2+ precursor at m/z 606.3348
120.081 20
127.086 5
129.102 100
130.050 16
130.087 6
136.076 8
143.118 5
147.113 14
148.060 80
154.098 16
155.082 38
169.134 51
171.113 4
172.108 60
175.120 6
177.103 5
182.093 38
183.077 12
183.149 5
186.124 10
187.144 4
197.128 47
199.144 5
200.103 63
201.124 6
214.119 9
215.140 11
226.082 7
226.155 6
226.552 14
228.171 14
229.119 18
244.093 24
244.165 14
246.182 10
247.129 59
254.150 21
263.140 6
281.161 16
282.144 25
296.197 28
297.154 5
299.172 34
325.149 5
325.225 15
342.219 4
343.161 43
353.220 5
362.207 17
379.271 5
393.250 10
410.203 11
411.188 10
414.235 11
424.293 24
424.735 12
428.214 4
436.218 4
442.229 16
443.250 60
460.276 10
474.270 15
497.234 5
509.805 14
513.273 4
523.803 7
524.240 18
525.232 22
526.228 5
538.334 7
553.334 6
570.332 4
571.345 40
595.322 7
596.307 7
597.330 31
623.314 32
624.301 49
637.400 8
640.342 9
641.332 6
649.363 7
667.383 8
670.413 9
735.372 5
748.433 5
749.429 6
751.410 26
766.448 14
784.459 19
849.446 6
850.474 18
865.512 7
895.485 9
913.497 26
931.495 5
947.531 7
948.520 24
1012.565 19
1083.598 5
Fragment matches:
148.060 → y1 +E
247.129 → y2 +V
443.250 → y4 +PV
571.345 → y5 +K
670.413 → y6 +V
784.459 → y7 +N
913.497 → y8 +E
1012.565 → y9 +V
1083.598 → y10 +A
200.103 → b2 +QA
299.172 → b3 +V
428.214 → b4 +E
130.050 → y1-H2O
229.119 → y2-H2O
553.334 → y5-H2O
766.448 → y7-H2O
895.485 → y8-H2O
182.093 → b2-H2O
183.077 → b2-NH3
281.161 → b3-H2O
282.144 → b3-NH3
410.203 → b4-H2O
411.188 → b4-NH3
525.232 → b5-NH3
623.314 → b6-H2O
624.301 → b6-NH3
751.410 → b7-H2O
849.446 → b8-NH3
424.735 → b8-H2O^2
947.531 → b9-H2O
948.520 → b9-NH3
474.270 → b9-H2O^2
523.803 → b10-H2O^2
172.108 → a2
597.330 → prec-H2O^2
143.118 → int(AV-CO)
169.134 → int(PV-CO)
171.113 → int(AV)
186.124 → int(NV-CO)
197.128 → int(PV)
199.144 → int(VV)
214.119 → int(NV)
226.082 → int(EN-H2O)
226.155 → int(KP)
228.171 → int(VK)
244.093 → int(EN)
296.197 → int(PVV)
325.149 → int(VEN-H2O)
325.225 → int(VKP)
343.161 → int(VEN)
424.293 → int(VKPV)
442.229 → int(VENV)
Leading candidate: QAVENVKPVVE
Estimated confidence: confident
Next best: none
Mods: none; Calculated mass: 1210.6558 Da; Precursor mass error: -0.6 ppm; Share of listed intensity explained: 69%; Bonds covered: 9 of 10; Source protein: Small ribosomal subunit protein uS7 (rpsG, H9UDA1); Neutral mass: 1210.655 Da; Order not shown by the fragments: P8-V9

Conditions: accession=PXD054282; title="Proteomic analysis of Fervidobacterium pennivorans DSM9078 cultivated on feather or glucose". Sample from Fervidobacterium pennivorans DSM 9078. Sample details: strain: DSM 9078; genome: CP003260. Peptides were generated by digestion with trypsin. The peptides were measured on Orbitrap Exploris 480.